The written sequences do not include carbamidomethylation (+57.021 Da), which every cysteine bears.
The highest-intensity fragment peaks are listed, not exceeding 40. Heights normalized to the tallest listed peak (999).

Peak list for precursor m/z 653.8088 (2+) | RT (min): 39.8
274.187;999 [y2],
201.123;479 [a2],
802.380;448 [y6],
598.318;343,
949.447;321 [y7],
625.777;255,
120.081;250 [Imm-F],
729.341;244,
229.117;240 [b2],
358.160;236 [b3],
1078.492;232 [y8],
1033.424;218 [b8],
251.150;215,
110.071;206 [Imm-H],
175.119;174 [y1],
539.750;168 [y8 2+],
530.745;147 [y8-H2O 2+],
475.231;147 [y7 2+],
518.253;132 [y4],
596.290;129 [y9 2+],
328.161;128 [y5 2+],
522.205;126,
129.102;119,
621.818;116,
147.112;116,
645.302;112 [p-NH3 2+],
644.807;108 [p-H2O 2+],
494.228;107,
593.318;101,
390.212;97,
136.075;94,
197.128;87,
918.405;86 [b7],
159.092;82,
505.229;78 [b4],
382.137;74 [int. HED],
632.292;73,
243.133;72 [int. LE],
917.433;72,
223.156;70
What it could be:
  N(deam)LEFFHEDVR | 0.99
Elemental formula: C59H83N15O19 | Intensity explained: 69% | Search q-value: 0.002 | Neutral mass: 1305.603 Da | Stretches of unproven order: none

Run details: Experimental condition: run type: standard; material: synthetic tryptic peptide pool. The mass spectrometer used was Orbitrap Fusion ETD, with HCD as the fragmentation method. These are synthetic peptides, not a digest.